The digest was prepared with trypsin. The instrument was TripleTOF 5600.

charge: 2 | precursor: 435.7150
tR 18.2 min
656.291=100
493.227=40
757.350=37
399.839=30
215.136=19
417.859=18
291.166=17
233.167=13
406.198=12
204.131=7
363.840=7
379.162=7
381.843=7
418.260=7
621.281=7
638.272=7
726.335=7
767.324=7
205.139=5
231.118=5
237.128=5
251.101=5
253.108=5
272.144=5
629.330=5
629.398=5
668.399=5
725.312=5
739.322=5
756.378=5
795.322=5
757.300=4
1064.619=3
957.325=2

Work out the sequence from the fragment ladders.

For the precursor at m/z 435.7150 in charge state 2+, the neutral mass is 869.415 Da.

From a start of water plus a proton (19.018), the y ions read from the C-terminal end:
y2 204.131: +185.113 = a gap consistent with G + K
y3 291.166: +87.035 = S
y4 406.198: +115.032 = D
y5 493.227: +87.029 = S
y6 656.291: +163.064 = Y
y7 757.350: +101.059 = T
From the final y ion to the whole peptide (MH+): 113.07 = L/I

Together the steps give LTYSDS<185.113>, with each open stretch written as its mass. L is written for L/I.

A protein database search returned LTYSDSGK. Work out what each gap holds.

185.113 = GK (calculated 185.116)
Peptide mass: 869.413 Da (calculated).

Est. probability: 99%
Fragment matches: y6+ = 656.291; y5+ = 493.227; y7+ = 757.350; b2+ = 215.136; y3+ = 291.166; y4+ = 406.198; y2+ = 204.131; y6-H2O+ = 638.272; y7-H2O+ = 739.322